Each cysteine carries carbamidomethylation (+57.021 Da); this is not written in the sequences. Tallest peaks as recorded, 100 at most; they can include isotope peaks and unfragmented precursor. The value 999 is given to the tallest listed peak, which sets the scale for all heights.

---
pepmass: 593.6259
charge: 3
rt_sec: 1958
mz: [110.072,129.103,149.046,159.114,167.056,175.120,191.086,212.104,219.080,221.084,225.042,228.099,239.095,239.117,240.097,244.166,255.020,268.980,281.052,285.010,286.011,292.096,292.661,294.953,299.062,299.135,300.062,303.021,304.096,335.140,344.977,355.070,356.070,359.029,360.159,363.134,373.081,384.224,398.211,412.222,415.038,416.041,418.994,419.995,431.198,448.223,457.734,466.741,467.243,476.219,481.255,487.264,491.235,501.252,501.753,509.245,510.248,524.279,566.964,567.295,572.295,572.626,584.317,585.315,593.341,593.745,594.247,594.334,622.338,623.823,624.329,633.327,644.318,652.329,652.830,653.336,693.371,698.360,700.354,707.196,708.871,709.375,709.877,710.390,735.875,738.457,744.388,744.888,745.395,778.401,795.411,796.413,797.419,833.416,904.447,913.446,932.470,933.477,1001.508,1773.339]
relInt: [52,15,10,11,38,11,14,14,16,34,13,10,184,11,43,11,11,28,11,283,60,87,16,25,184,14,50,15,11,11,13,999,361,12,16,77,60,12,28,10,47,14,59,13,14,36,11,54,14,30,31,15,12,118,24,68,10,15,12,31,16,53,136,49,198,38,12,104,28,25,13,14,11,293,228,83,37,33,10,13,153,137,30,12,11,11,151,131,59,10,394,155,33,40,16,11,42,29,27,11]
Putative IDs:
1) SGM[+15.9949]ALGNSLHPNPPQSR: 99%
Mods: oxidation on M3; Molecular formula: C73H119N25O25S; Theoretical neutral mass: 1777.8530 Da; Mass error: +1.6 ppm; Source protein: Methyl-CpG-binding domain protein 5 (MBD5, Q9P267)
Fragment assignments: 175.120 [y1]; 487.264 [y4]; 584.317 [y5]; 292.661 [y5^2]; 698.360 [y6]; 795.411 [y7]; 398.211 [y7^2]; 932.470 [y8]; 466.741 [y8^2]; 623.823 [y11^2]; 652.329 [y12^2]; 708.871 [y13^2]; 744.388 [y14^2]; 292.096 [b3]; 363.134 [b4]; 476.219 [b5]; 567.295 [y5-NH3]; 457.734 [y8-H2O^2]; 700.354 [y13-NH3^2]; 735.875 [y14-NH3^2]; 228.099 [b3-CH4SO]; 299.135 [b4-CH4SO]; 412.222 [b5-CH4SO]; 335.140 [a4]; 448.223 [a5]; 572.295 [parent-CH4SO^3]; 110.072 [imm. H]; 467.243 [y8^2 M+1]; 585.315 [y5 M+1]; 624.329 [y11^2 M+1]; 652.830 [y12^2 M+1]; 653.336 [y12^2 M+2]; 709.375 [y13^2 M+1]; 709.877 [y13^2 M+2]; 744.888 [y14^2 M+1]; 745.395 [y14^2 M+2]; 796.413 [y7 M+1]; 797.419 [y7 M+2]; 933.477 [y8 M+1]

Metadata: The origin of the sample is Homo sapiens. The spectra were recorded with HCD fragmentation.